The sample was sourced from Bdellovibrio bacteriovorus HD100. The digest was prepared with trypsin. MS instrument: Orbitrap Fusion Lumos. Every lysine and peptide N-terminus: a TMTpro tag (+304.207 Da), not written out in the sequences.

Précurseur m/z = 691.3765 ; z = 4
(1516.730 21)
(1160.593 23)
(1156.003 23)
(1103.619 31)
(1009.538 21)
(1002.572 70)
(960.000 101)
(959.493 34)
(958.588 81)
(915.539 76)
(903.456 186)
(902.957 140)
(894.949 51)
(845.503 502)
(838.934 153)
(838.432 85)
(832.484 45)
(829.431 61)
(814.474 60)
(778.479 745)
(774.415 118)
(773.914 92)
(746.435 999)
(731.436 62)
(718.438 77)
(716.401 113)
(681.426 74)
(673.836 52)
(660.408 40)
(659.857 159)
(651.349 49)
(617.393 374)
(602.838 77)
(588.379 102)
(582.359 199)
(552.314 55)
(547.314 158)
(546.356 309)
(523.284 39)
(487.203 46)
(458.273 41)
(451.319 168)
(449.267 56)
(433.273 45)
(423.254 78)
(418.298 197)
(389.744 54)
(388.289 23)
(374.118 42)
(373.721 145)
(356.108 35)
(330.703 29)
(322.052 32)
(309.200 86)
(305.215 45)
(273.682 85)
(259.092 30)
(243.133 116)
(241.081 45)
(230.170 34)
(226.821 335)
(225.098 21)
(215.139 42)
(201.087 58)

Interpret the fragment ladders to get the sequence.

Charge 4+ and m/z 691.3765 put the neutral mass of the precursor at 2761.477 Da.

y ions: C-terminus first, starting mass water plus a proton (19.018):
y1 451.319: +432.301 = K(+304.21)
y2 582.359: +131.040 = M
y3 681.426: +99.067 = V
y4 778.479: +97.053 = P
y5 915.539: +137.060 = H
y6 1002.572: +87.033 = S
y7 1103.619: +101.047 = T
Remaining mass between the last y ion and MH+: 1658.87 = a gap (residues unknown)

b series (read from the N-terminus; start 1.007, a proton):
b1 418.298: +417.291 = L/I with the terminal +304.21
b2 546.356: +128.058 = Q
b3 617.393: +71.037 = A
b4 746.435: +129.042 = E
b5 845.503: +99.068 = V
b6 958.588: +113.085 = L/I

Joining the ladders at b 958.588 and y 1103.619: 701.28 = a gap (residues unknown)

That gives LQAEVL[701.28]TSHPVMK; these steps do not settle the rest. L stands for leucine or isoleucine, which have the same mass.

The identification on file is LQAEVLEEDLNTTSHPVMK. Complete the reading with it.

EEDLNT weighs 701.287, for the gap of 701.28.
Its calculated mass is 2761.482 Da, and the precursor gives 2761.477.

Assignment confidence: almost certain
Peak labels: 451.319: y(1), 582.359: y(2), 681.426: y(3), 778.479: y(4), 389.744: y(4)++, 915.539: y(5), 458.273: y(5)++, 1002.572: y(6), 1103.619: y(7), 552.314: y(7)++, 602.838: y(8)++, 659.857: y(9)++, 716.401: y(10)++, 773.914: y(11)++, 838.432: y(12)++, 902.957: y(13)++, 959.493: y(14)++, 418.298: b(1), 546.356: b(2), 617.393: b(3), 746.435: b(4), 845.503: b(5), 958.588: b(6), 651.349: y(9)-NH3++, 829.431: y(12)-H2O++, 718.438: a(4), 201.087: int. AE, 215.139: int. LE-CO, 225.098: int. SH, 241.081: int. EE-H2O, 243.133: int. LE, 259.092: int. EE, 356.108: int. EED-H2O, 374.118: int. EED, 487.203: int. LEED, 305.215: tag ion, 774.415: y(11)++ isotope, 838.934: y(12)++ isotope, 903.456: y(13)++ isotope